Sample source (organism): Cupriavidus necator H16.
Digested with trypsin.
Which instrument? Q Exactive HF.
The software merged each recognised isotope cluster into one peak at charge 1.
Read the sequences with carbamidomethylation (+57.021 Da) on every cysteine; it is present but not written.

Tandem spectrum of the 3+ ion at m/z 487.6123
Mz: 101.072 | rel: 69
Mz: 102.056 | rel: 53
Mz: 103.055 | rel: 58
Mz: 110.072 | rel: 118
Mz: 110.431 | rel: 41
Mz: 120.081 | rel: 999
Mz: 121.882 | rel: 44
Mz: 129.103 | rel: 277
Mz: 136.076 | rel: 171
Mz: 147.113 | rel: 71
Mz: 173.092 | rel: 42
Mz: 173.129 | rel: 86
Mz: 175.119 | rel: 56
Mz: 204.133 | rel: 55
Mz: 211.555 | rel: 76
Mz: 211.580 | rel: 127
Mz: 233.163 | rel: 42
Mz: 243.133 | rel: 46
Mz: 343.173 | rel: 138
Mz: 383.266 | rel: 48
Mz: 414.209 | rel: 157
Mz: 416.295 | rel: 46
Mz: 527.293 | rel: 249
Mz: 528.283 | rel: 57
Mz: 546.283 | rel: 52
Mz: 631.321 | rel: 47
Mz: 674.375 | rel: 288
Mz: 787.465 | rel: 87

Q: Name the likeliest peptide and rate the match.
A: RADAIFIEELRK
How sure: firm, 99%

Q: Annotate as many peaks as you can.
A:
* 120.081 = imm(F)
* 129.103 = y1-18
* 527.293 = b5
* 414.209 = b4
* 343.173 = b3
* 787.465 = y6
* 147.113 = y1
* 102.056 = imm(E)
* 416.295 = y3
* 243.133 = int. IE

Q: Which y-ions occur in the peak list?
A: y1, y3 and y6.

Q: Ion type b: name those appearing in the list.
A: b3, b4 and b5.